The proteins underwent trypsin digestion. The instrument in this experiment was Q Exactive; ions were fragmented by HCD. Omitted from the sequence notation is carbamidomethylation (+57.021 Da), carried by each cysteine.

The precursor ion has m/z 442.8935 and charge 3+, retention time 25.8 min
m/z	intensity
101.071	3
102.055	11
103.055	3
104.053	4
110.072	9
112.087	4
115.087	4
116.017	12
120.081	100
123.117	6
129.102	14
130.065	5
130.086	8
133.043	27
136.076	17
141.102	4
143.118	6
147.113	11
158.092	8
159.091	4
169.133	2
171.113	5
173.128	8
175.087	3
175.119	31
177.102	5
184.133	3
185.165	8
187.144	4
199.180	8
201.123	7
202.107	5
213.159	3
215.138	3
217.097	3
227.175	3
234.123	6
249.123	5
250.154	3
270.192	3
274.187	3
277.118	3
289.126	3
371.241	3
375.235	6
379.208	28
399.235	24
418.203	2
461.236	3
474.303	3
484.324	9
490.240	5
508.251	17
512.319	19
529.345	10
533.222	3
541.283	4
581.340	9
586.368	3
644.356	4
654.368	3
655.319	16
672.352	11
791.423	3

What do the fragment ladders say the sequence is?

For precursor m/z 442.8935 and charge 3+: neutral mass 1325.659 Da.

Reading the y ions from the C-terminus, with water plus a proton (19.018) as the start:
y1 175.119: +156.101 = R
y3 379.208: +204.089 = a gap that may be F + G (this step gives no order)
y4 508.251: +129.043 = E
y5 655.319: +147.068 = F
Delta mass, final y ion to intact peptide (MH+): 671.35 = a gap of unknown composition

The b ladder begins at 1.007 (a proton) and is read from the N-terminus:
b2 270.192: +269.185 = a gap that may be L/I + R (this step gives no order)
b3 399.235: +129.043 = E
b4 512.319: +113.084 = L/I
b5 672.352: +160.033 = C(+57.02)

Result: (269.185 Da)ELCFE(204.089 Da)R, incomplete where a mass is shown. Any L could be I.

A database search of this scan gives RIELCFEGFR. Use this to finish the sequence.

The gap of 269.185 is RI, calculated 269.185.
The gap of 204.089 is GF, calculated 204.090.
Its calculated mass is 1325.655 Da, and the precursor gives 1325.659.

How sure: 0.98
Marked peaks: 102.055 -> imm(E), 112.087 -> imm(R-NH3), 120.081 -> imm(F), 133.043 -> imm(C(cam)), 158.092 -> y1-NH3, 175.119 -> y1, 249.123 -> FE-CO internal, 270.192 -> b2, 277.118 -> FE internal, 371.241 -> a3, 379.208 -> y3, 399.235 -> b3, 484.324 -> a4, 490.240 -> y4-H2O, 508.251 -> y4, 512.319 -> b4, 644.356 -> a5, 655.319 -> y5, 672.352 -> b5